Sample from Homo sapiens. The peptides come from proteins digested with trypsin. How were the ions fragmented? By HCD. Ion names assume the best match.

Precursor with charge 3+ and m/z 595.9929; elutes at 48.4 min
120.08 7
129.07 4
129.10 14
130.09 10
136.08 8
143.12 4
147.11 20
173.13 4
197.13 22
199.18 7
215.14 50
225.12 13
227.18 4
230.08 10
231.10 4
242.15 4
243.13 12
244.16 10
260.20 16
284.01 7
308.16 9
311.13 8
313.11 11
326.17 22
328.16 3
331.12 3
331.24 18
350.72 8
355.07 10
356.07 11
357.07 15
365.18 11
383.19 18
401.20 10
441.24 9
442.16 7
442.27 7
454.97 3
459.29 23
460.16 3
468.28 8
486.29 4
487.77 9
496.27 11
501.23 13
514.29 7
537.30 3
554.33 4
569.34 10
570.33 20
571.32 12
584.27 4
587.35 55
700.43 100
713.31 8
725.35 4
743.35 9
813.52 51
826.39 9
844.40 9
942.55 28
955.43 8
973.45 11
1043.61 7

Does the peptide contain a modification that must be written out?
Yes, namely deamidation on Q9.

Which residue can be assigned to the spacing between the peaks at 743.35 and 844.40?
A residue mass of 101.05, that of threonine (T), matches the observed gap of 101.05.

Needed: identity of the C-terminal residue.
Lysine, K.

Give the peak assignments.
147.11 is y1; 260.20 is y2; 331.24 is y3; 459.29 is y4; 587.35 is y5; 700.43 is y6; 350.72 is y6++; 813.52 is y7; 942.55 is y8; 1043.61 is y9; 243.13 is b2; 401.20 is b4; 514.29 is b5; 743.35 is b7; 844.40 is b8; 973.45 is b9; 129.10 is y1-H2O; 130.09 is y1-NH3; 442.27 is y4-NH3; 570.33 is y5-NH3; 225.12 is b2-H2O; 326.17 is b3-H2O; 383.19 is b4-H2O; 496.27 is b5-H2O; 725.35 is b7-H2O; 826.39 is b8-H2O; 955.43 is b9-H2O; 215.14 is a2; 486.29 is a5; 199.18 is IL-CO internal; 227.18 is IL internal; 230.08 is ND internal; 231.10 is TQ(deam) internal; 242.15 is LQ internal; 313.11 is NDT-H2O internal; 328.16 is QQA internal; 331.12 is NDT internal; 441.24 is LQQA internal

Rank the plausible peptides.
EITGINDTQ(deam)ILQQALK - near certain